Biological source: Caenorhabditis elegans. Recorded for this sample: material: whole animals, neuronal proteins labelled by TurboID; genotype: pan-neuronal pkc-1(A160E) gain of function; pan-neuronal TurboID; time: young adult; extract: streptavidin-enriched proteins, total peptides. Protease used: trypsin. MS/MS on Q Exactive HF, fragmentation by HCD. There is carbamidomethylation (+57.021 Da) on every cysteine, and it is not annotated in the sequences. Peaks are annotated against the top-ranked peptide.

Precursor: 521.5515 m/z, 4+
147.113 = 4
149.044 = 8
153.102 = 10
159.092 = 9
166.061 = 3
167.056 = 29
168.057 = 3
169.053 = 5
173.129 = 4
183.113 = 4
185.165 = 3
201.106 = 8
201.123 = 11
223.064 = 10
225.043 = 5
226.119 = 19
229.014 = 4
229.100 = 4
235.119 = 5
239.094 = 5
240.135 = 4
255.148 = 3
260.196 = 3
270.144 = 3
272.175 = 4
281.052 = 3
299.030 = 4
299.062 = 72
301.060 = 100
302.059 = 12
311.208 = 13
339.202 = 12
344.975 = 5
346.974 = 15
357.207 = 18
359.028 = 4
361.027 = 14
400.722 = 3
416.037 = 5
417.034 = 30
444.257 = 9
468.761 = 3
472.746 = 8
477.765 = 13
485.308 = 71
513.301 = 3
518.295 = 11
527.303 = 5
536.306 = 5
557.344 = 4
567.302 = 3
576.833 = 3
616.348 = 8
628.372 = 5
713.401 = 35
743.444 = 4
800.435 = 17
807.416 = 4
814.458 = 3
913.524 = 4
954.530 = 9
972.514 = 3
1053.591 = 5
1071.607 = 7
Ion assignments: y1 (147.113), y2 (260.196), y5 (485.308), y6 (616.348), y7 (713.401), y7^2 (357.207), y8 (800.435), y8^2 (400.722), y9 (913.524), b10 (1071.607), b10^2 (536.306), b2-18 (240.135), b9-18 (954.530), b9-18^2 (477.765), b10-18 (1053.591), b10-18^2 (527.303), b11-18^2 (576.833), internal-PGA (226.119), internal-PGAI (339.202)
Proposed peptide: EKAKVDLSTVVLSPMPGAIK
Assignment confidence: probable
PTMs: none; Formula: C93H163N23O28S; Precursor error: +0.5 ppm; Backbone bonds with an ion: 8 of 19; Taxon: Caenorhabditis elegans; Precursor neutral mass: 2082.177 Da